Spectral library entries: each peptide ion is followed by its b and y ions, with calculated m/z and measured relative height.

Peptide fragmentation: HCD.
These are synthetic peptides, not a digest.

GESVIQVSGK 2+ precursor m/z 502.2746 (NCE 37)
147.113 69 y1
187.071 69 b2
204.134 36 y2
274.103 28 b3
291.166 71 y3
390.235 60 y4
518.293 46 y5
631.377 100 y6
730.446 18 y7
817.478 42 y8

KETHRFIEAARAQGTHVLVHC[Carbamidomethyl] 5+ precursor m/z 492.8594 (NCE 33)
179.048 100 y1
258.145 2 b2
314.168 2 y5^2
316.107 42 y2
326.680 1 b5^2
382.697 6 y6^2
395.212 1 b10^3
400.214 1 b6^2
415.176 12 y3
433.221 1 y7^2
450.235 1 y12^3
456.756 1 b7^2
461.732 1 y8^2
473.914 4 y13^3
521.277 3 b8^2
528.260 22 y4
532.618 1 b14^3
554.623 6 y15^3
556.796 2 b9^2
566.301 7 b15^3
592.315 2 b10^2
611.987 13 b16^3
627.328 10 y5
639.330 3 y11^2
645.010 3 b17^3
670.365 2 b11^2
682.705 2 b18^3
764.387 2 y6
798.424 2 b14^2
831.431 4 y15^2
848.948 6 b15^2
917.477 3 b16^2

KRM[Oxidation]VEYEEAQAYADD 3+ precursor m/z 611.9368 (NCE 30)
134.045 36 y1
249.072 71 y2
320.109 14 y3
412.210 1 b6^2
476.731 2 b7^2
483.172 3 y4
531.307 2 b4
541.253 10 b8^2
576.771 26 b9^2
640.801 49 b10^2
660.350 4 b5
676.319 100 b11^2
757.851 26 b12^2
793.369 12 b13^2
823.413 3 b6
850.883 8 b14^2
952.456 3 b7
1081.498 5 b8
1152.535 5 b9
1280.594 2 b10
1351.631 2 b11

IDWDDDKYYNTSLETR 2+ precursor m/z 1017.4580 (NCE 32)
175.119 11 y1
229.118 10 b2
276.167 24 y2
405.209 7 y3
415.198 3 b3
518.293 10 y4
530.225 6 b4
605.325 17 y5
637.822 10 y10^2
695.336 8 y11^2
706.373 22 y6
752.849 11 y12^2
760.278 6 b6
810.363 14 y13^2
820.416 39 y7
888.373 6 b7
903.402 58 y14^2
960.916 27 y15^2
983.479 98 y8
1051.437 12 b8
1146.543 100 y9
1214.500 5 b9
1274.638 30 y10
1328.543 3 b10
1389.664 19 y11
1504.691 20 y12
1619.718 18 y13

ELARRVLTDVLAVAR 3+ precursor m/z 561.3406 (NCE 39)
175.119 48 y1
243.134 4 b2
246.156 6 y2
265.176 1 y5^2
313.690 11 b5^2
345.224 14 y3
363.224 2 b6^2
416.262 49 y4
419.767 2 b7^2
470.290 4 b8^2
479.290 7 y9^2
527.804 100 b9^2
529.346 46 y5
577.338 18 b10^2
606.875 4 y11^2
626.373 1 b5
628.414 46 y6
633.880 25 b11^2
669.399 39 b12^2
718.933 13 b13^2
720.444 1 y13^2
725.442 2 b6
743.441 12 y7
754.451 7 b14^2
844.489 11 y8
939.573 1 b8
957.573 4 y9
1054.600 1 b9
1056.641 2 y10

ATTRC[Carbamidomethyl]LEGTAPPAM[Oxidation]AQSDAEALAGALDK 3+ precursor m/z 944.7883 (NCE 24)
147.113 1 y1
262.140 2 y2
375.224 3 y3
495.737 1 b9^2
503.282 6 y5
531.256 2 b10^2
574.320 5 y6
579.782 3 b11^2
628.309 2 b12^2
663.827 2 b13^2
687.404 2 y7
703.356 2 b6
737.345 5 b14^2
753.859 3 y15^2
758.441 4 y8
772.863 3 b15^2
836.893 3 b16^2
837.904 3 y17^2
880.409 2 b17^2
886.430 100 y18^2
889.420 3 b8
921.949 7 y19^2
958.520 4 y10
973.441 2 b19^2
990.467 8 b9
1000.983 8 y21^2
1037.962 3 b20^2
1061.504 69 b10
1073.547 6 y11
1158.557 1 b11
1160.579 10 y12
1165.541 1 b23^2
1288.638 4 y13
1326.647 4 b13
1359.675 7 y14
1506.710 2 y15
1674.800 3 y17
1771.853 2 y18

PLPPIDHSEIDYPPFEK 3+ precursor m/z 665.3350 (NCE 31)
147.113 12 y1
211.144 40 b2
276.155 5 y2
308.197 4 b3
309.168 6 y5^2
390.700 2 y6^2
423.224 13 y3
520.277 11 y4
617.329 47 y5
681.322 3 y11^2
780.393 26 y6
843.904 31 y14^2
892.430 100 y15^2
895.420 15 y7
948.973 6 y16^2
1008.504 6 y8
1137.546 4 y9
1224.578 4 y10

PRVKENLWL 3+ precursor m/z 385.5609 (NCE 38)
127.584 1 b2^2
132.102 86 y1
241.166 6 b4^2
254.161 100 b2
305.687 12 b5^2
353.230 31 b3
362.709 22 b6^2
401.727 5 y6^2
419.251 23 b7^2
481.325 27 b4
512.290 1 b8^2
610.367 27 b5
724.410 52 b6
837.494 6 b7

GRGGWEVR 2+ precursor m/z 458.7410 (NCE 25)
175.119 25 y1
214.130 7 b2
274.187 100 y2
371.685 1 b7^2
403.230 2 y3
514.252 3 b5
589.309 3 y4
643.295 95 b6
646.331 1 y5
703.352 22 y6
742.363 17 b7

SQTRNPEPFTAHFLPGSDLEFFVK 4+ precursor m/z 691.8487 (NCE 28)
147.113 7 y1
197.128 2 y3^2
216.098 24 b2
246.181 4 y2
294.148 6 b5^2
317.146 3 b3
342.675 10 b6^2
391.726 3 y6^2
393.250 4 y3
407.196 42 b7^2
455.723 2 b8^2
456.221 1 b12^3
473.247 2 b4
492.755 1 y8^2
505.244 2 b13^3
540.318 15 y4
542.939 2 b14^3
569.793 39 y10^2
587.290 39 b5
626.335 2 y11^2
651.337 13 y17^3
669.361 21 y5
683.829 9 b12^2
684.342 5 b6
726.702 2 y19^3
757.363 14 b13^2
768.398 5 y13^2
782.445 10 y6
813.385 35 b7
813.905 27 b14^2
816.750 7 y21^3
850.432 12 y22^3
854.441 6 y15^2
890.942 5 b16^2
897.472 6 y7
927.975 5 y16^2
934.458 2 b17^2
976.501 100 y17^2
984.504 5 y8
991.971 13 b18^2
1041.525 7 y9
1113.035 1 b20^2
1138.578 31 y10
1251.662 5 y11
1398.730 4 y12
1535.789 1 y13

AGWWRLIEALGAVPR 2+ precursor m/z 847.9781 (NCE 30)
175.119 56 y1
272.172 92 y2
315.145 16 b3
499.299 27 y5
542.290 16 b9^2
612.383 14 y6
627.343 27 b11^2
657.326 41 b5
662.862 19 b12^2
683.420 100 y7
712.396 64 b13^2
812.460 48 y14^2
812.462 48 y8
925.547 36 y9
1012.536 62 b8
1038.631 69 y10
1083.573 13 b9
1324.716 29 b12
1423.784 57 b13